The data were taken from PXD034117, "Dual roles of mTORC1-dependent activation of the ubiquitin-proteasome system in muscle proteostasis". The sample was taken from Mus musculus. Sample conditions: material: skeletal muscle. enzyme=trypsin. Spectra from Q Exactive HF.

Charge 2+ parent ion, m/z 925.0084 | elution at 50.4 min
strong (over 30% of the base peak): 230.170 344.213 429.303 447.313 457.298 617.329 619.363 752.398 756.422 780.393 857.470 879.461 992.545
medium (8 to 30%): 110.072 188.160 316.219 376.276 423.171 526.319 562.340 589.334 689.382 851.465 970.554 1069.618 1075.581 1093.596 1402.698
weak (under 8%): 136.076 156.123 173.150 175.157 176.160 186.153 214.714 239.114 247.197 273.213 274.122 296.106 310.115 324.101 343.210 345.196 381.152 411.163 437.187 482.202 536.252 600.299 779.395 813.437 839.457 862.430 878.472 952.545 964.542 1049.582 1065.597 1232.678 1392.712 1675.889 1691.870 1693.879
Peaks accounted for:
447.313,y2
230.170,cleaved tag
344.213,b1
617.329,b3
780.393,b4
879.461,b5
619.363,y4
457.298,b2
756.422,y5
857.470,y6
429.303,a2
992.545,b6
752.398,a4
376.276,y1
970.554,y7
851.465,a5
589.334,a3
316.219,a1
1093.596,b7
110.072,imm(H)
562.340,y3
423.171,int C(+57.02)YV
1069.618,y8
1075.581,b7-H2O
1402.698,b10
411.163,int THGD
310.115,int HGD
239.114,int TH
600.299,b3-NH3
296.106,int C(+57.02)Y-CO
1232.678,y9
324.101,int C(+57.02)Y
862.430,b5-NH3
136.076,imm(Y)
1065.597,a7
274.122,int IC(+57.02)
536.252,int IC(+57.02)YV
1392.712,y10
381.152,int HGDA
839.457,y6-H2O
437.187,int IC(+57.02)Y
952.545,y7-H2O
Rank 1: (+229.16)-NIC(+57.02)YVITHGDAK(+229.16)
Estimated confidence: 0.99
Lower-ranked matches: -
Modified residues: a TMT 6/10/11-plex tag on the N-terminus, carbamidomethylation on C3 and a TMT 6/10/11-plex tag on K12 | Elemental formula: C76[13C]8H135N19[15N]2O23S | Mass error: +2.9 ppm | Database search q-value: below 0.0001 | Observed mass: 1848.002 Da